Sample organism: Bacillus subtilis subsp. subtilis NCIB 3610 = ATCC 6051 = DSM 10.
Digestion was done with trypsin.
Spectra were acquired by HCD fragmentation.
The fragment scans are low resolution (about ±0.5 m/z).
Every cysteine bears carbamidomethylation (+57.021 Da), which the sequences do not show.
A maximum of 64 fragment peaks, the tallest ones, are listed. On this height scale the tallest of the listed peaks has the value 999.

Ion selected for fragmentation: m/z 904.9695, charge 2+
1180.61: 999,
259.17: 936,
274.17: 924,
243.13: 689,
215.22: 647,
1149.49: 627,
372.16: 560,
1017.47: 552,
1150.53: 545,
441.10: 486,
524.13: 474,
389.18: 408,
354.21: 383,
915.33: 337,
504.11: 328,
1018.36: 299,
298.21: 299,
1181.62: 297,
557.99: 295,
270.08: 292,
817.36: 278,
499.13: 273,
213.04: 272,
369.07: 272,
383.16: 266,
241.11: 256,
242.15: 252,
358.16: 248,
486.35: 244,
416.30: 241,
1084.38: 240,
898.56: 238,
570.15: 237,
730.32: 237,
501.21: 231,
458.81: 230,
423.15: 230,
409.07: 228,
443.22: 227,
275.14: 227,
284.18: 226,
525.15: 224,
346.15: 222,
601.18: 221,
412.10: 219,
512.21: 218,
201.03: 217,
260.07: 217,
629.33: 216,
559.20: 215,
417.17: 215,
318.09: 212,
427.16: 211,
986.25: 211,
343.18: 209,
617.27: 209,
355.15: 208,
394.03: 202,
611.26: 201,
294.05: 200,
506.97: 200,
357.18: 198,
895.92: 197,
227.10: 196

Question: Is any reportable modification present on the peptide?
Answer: No modifications to list.

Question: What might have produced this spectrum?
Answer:
#1 IEESVAYLSSIIDDVR: firm, 99%

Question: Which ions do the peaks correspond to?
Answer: a2+ (215.22), b2+ (243.13), y2+ (274.17), b3-H2O+ (354.21), b3+ (372.16), y3+ (389.18), b4-H2O+ (441.10), y4+ (504.11), b6-H2O+ (611.26), y5+ (617.27), b6+ (629.33), y6+ (730.32), y7+ (817.36), precursor-H2O++ (895.92), y9+ (1017.47), y9+ M+1 (1018.36), y10+ (1180.61), y10+ M+1 (1181.62)

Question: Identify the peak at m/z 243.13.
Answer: m/z: 243.13 | Ion: b2+ | Description: the first 2 residues (IE), charge 1+

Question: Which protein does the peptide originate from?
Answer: Uncharacterized protein YfmG (yfmG, O34722), residues 118 to 133.